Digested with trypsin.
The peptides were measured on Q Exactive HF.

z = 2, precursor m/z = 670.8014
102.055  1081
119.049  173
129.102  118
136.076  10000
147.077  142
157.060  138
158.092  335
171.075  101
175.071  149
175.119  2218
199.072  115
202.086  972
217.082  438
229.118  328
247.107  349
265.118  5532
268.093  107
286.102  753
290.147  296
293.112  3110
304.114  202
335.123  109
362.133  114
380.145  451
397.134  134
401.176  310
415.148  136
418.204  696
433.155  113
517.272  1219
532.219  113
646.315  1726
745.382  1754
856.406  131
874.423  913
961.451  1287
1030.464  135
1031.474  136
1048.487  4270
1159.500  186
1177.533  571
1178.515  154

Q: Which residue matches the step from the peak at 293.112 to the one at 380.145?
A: The separation is 87.033, consistent with serine (S) at residue mass 87.032.

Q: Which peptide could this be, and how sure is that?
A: YESSEVEVQDR 99%

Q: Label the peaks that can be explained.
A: immonium Y = 136.076 | a(2) = 265.118 | y(9) = 1048.487 | b(2) = 293.112 | y(1) = 175.119 | y(6) = 745.382 | y(5) = 646.315 | y(8) = 961.451 | y(4) = 517.272 | immonium E = 102.055 | y(7) = 874.423 | int ESS-H2O = 286.102 | y(3) = 418.204 | y(10) = 1177.533 | b(3) = 380.145 | int ES = 217.082 | y(1)-NH3 = 158.092 | int EV = 229.118 | y(3)-NH3 = 401.176 | y(2) = 290.147 | int ESS = 304.114 | int SS = 175.071 | int SS-CO = 147.077 | int SS-H2O = 157.060 | y(7)-H2O = 856.406 | int ES-H2O = 199.072 | b(3)-H2O = 362.133 | int ESSE = 433.155